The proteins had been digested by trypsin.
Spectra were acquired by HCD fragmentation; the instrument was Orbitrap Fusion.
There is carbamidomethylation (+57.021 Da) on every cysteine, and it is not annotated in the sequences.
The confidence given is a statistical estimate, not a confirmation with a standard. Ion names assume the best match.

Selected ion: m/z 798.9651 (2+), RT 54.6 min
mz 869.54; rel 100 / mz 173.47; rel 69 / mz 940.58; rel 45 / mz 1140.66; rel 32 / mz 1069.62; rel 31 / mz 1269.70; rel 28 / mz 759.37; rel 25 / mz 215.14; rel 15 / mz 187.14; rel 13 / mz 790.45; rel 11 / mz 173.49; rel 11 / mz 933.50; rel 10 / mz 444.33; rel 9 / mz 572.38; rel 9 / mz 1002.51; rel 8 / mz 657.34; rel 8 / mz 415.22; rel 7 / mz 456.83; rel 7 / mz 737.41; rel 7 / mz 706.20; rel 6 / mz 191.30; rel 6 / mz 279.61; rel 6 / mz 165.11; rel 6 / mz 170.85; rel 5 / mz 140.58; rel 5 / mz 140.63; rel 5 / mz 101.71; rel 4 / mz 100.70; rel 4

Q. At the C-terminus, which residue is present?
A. Residue: lysine (K).

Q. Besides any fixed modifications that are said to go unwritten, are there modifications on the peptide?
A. No.

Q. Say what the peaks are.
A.
572.38,y5
869.54,y8 +PSI
940.58,y9 +A
1069.62,y10 +E
1140.66,y11 +A
1269.70,y12 +E
215.14,b2 +TL
657.34,b6
187.14,a2
790.45,precursor-NH3++

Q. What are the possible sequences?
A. TLIEAEAPSIQALIK
ID confidence: 99%
Other contenders: none

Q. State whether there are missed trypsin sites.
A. Count: 0.

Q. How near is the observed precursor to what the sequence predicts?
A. Against the calculated m/z of 798.9640, the error is +1.4 ppm.